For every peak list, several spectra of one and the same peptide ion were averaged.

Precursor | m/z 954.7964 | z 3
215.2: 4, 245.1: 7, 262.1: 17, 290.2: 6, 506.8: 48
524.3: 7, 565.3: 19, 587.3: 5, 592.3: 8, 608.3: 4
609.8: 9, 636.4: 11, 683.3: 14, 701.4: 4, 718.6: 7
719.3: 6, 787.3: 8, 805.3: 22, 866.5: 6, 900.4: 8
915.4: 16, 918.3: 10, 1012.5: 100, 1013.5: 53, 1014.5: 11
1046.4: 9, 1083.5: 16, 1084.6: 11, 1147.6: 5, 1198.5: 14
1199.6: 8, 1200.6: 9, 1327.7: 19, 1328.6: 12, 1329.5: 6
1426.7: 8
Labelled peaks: 915.4: y8+, 1012.5: y9+, 506.8: y9++, 1083.5: y10+, 1198.5: y11+, 1327.7: y12+, 1426.7: y13+, 262.1: b2+, 805.3: b7+, 918.3: b8+, 1046.4: b9+, 1147.6: b10+, 609.8: b11++, 683.3: b12++, 719.3: b13++, 245.1: b2-NH3+, 787.3: b7-H2O+, 1200.6: b11-H2O+, 1013.5: y9+ 13C, 1084.6: y10+ 13C, 1199.6: y11+ 13C, 1328.6: y12+ 13C
Candidate: NM[+15.9949]ATEEILQTAM[+15.9949]AVEDAPPTNLITEK - 90%
Mods: oxidation on M2 and oxidation on M12
Molecular formula: C120H200N30O46S2
Order not fixed by the main ion series: N1-M2, A3-I7, P19-K26

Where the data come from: The analysed material came from Zea mays. Spectra were acquired by HCD fragmentation. The fragment scans are low resolution (about ±0.5 m/z).